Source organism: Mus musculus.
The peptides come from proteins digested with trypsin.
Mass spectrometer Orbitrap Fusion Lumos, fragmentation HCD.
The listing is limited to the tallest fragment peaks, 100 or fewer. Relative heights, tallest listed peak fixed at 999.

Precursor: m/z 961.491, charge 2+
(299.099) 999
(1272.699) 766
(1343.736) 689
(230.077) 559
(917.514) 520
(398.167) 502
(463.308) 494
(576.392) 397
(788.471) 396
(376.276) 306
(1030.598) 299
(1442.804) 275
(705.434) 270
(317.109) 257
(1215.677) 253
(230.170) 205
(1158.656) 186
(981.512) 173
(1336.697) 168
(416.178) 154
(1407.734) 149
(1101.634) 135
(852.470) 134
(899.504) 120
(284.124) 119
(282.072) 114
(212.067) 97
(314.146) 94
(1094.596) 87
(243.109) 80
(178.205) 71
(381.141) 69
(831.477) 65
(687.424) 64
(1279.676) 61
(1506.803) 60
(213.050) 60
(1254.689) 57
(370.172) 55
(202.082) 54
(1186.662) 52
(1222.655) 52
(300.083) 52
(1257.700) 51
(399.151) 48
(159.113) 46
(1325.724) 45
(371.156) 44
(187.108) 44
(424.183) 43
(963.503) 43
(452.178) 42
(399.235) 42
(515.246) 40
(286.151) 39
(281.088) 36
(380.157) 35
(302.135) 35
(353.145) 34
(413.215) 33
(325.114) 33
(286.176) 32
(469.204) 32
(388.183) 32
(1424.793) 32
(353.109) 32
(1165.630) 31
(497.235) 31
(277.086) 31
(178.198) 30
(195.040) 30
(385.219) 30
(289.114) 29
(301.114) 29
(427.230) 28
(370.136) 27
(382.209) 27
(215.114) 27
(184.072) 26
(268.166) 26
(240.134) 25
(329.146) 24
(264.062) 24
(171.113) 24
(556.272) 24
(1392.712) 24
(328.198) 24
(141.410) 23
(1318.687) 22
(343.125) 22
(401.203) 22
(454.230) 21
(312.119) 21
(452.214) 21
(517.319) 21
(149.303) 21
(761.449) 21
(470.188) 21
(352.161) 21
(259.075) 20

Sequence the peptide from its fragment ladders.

Precursor at m/z 961.491 and 2+, hence neutral mass 1920.967 Da.

y series (read from the C-terminus; start 19.018, water plus a proton):
y1 376.276: +357.258 = K(+229.16)
y2 463.308: +87.032 = S
y3 576.392: +113.084 = L/I
y4 705.434: +129.042 = E
y5 852.470: +147.036 = M(+15.99)
y6 981.512: +129.042 = E
y7 1094.596: +113.084 = L/I
y8 1165.630: +71.034 = A
y9 1222.655: +57.025 = G
y10 1279.676: +57.021 = G
y11 1336.697: +57.021 = G
y12 1407.734: +71.037 = A
y13 1506.803: +99.069 = V
Gap from the last y ion to MH+: 415.17 = an unread stretch

b series (read from the N-terminus; start 1.007, a proton):
b2 230.077: +229.070 = perhaps D + N (order unknown)
b3 317.109: +87.032 = S
b4 416.178: +99.069 = V
b5 515.246: +99.068 = V

So far the sequence reads [gap 229.070]SVVAGGGALEM[Oxidation]ELSK[TMT6plex], with masses in place of the unread parts. Read L as L or I.

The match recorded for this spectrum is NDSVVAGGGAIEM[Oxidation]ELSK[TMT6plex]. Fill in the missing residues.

229.070: ND, 229.070 by calculation
The whole peptide comes to 1920.967 Da, against 1920.967 measured.

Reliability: 0.99
Assignments: 376.28 = y1 | 463.31 = y2 | 576.39 = y3 | 705.43 = y4 | 852.47 = y5 | 981.51 = y6 | 1094.60 = y7 | 1165.63 = y8 | 1222.66 = y9 | 1279.68 = y10 | 1336.70 = y11 | 1407.73 = y12 | 1506.80 = y13 | 230.08 = b2 | 317.11 = b3 | 416.18 = b4 | 515.25 = b5 | 687.42 = y4-H2O | 788.47 = y5-CH4SO | 917.51 = y6-CH4SO | 963.50 = y6-H2O | 1030.60 = y7-CH4SO | 1101.63 = y8-CH4SO | 1158.66 = y9-CH4SO | 1215.68 = y10-CH4SO | 1272.70 = y11-CH4SO | 1318.69 = y11-H2O | 1343.74 = y12-CH4SO | 1442.80 = y13-CH4SO | 212.07 = b2-H2O | 213.05 = b2-NH3 | 299.10 = b3-H2O | 300.08 = b3-NH3 | 398.17 = b4-H2O | 399.15 = b4-NH3 | 497.24 = b5-H2O | 202.08 = a2 | 289.11 = a3 | 388.18 = a4 | 159.11 = internal-SV-CO | 171.11 = internal-VA | 187.11 = internal-SV | 243.11 = internal-AGGG | 259.08 = internal-EM[Oxidation]-H2O | 268.17 = internal-SVV-H2O | 277.09 = internal-EM[Oxidation] | 284.12 = internal-DSV-H2O | 286.18 = internal-SVV | 302.14 = internal-DSV | 401.20 = internal-DSVV | 230.17 = intact tag